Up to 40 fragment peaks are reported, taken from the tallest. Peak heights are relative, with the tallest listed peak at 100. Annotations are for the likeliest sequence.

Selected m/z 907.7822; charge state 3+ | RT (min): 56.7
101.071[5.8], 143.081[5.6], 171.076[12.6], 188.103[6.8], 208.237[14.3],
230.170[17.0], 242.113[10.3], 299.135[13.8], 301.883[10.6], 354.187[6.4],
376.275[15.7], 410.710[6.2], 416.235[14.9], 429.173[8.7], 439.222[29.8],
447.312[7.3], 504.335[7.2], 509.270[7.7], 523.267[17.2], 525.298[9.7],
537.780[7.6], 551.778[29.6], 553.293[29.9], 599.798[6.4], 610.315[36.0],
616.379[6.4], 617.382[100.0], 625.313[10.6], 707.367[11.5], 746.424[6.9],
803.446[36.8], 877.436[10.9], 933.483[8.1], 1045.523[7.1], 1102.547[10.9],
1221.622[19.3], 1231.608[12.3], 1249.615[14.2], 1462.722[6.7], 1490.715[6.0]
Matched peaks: no ion series assigned
Hits: unidentified
Precursor neutral mass: 2720.325 Da

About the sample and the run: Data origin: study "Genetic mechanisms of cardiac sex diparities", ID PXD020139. The origin of the sample is Mus musculus. The study examines sex differences in mouse heart proteomes across the genetically diverse Collaborative Cross founder strains, in four core genotypes mice separating hormonal from chromosomal effects, and in embryonic day 9.5 hearts. Adult hearts were quantified with TMT 10-plex sets mixing sexes and strains or genotypes; embryonic hearts were analysed label-free. Sample conditions: material: heart; mixed conditions: sexes and strains or genotypes in one TMT set; fraction: 3. The digest was prepared with trypsin. These are HCD spectra acquired on Q Exactive HF.